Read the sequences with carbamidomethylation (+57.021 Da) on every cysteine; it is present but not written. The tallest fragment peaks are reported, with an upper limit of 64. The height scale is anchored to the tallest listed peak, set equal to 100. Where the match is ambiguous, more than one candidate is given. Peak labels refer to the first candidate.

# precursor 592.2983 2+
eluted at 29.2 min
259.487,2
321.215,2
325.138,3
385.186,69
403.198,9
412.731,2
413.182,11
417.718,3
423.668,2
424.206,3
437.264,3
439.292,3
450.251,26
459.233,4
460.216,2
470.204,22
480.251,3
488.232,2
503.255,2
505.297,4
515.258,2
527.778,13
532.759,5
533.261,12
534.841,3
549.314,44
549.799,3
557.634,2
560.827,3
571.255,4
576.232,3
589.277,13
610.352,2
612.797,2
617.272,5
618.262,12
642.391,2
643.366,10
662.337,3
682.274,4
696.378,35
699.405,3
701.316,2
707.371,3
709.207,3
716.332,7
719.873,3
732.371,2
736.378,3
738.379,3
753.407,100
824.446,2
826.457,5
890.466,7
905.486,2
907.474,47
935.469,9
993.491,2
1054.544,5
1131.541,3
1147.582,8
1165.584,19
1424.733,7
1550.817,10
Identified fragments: y3 +QFR (450.251) | y4 +V (549.314) | y5 +F (696.378) | y6 +G (753.407) | y7 +A (824.446) | y7²⁺ (412.731) | y8 +T[Dehydrated] (907.474) | y9 +F (1054.544) | y9²⁺ (527.778) | y6-NH3 (736.378) | y8-NH3 (890.466) | b4-H2O (413.182) | b5-H2O (470.204) | b6-H2O (617.272) | b7-H2O (716.332)
Putative IDs:
1) EFT[Dehydrated]AGFVQFR [strong]
Mods: dehydration on T3
Calculated mass: 1182.5822 Da
Cleavages seen: 7 of 9
Source protein: Intelectin-1 (ITLN1, Q8WWA0)
Protein positions: 230-239
Order taken from the database: Q8-R10

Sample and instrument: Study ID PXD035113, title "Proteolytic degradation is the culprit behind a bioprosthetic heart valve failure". The specimen is from Homo sapiens. Enzymatic digestion was performed using trypsin. The spectra were recorded on maXis.